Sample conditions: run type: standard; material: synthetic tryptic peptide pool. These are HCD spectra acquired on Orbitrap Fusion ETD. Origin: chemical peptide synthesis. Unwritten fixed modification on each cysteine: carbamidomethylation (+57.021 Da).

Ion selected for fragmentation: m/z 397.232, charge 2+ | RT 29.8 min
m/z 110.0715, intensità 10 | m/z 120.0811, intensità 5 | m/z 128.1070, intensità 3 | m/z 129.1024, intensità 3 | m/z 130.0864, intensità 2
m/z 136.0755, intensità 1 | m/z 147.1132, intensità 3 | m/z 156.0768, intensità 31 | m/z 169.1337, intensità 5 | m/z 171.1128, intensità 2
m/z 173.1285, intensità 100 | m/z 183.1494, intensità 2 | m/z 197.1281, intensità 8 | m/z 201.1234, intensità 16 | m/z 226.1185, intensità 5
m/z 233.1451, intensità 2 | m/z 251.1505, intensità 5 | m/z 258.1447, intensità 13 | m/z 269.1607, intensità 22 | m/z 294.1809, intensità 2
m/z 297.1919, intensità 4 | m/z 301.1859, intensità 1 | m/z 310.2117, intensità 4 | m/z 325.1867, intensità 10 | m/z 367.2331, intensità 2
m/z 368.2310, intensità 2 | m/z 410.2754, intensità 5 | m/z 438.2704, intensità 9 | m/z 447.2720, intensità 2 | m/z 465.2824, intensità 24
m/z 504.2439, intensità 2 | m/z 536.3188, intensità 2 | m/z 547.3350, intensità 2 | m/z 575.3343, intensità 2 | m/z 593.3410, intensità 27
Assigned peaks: y1 +H (156.0768), y2 +L (269.1607), y3 +V (368.2310), y4 +P (465.2824), y4++ (233.1451), y5 +A (536.3188), y6 +G (593.3410), b2 +SL (201.1234), b3 +G (258.1447), y2-H2O (251.1505), y4-H2O (447.2720), a2 (173.1285), int PV-CO (169.1337), int LG (171.1128), int PV (197.1281), int GAP (226.1185), int PVL (310.2117), int GAPV (325.1867), imm. H (110.0715)
Likeliest peptide: SLGAPVLH, probability 0.95
PTMs: none
Elemental formula: C36H60N10O10
Theoretical neutral mass: 792.4494 Da
Bond coverage: 6 of 7
Observed mass: 792.449 Da
Cleavage: one end was not made by the enzyme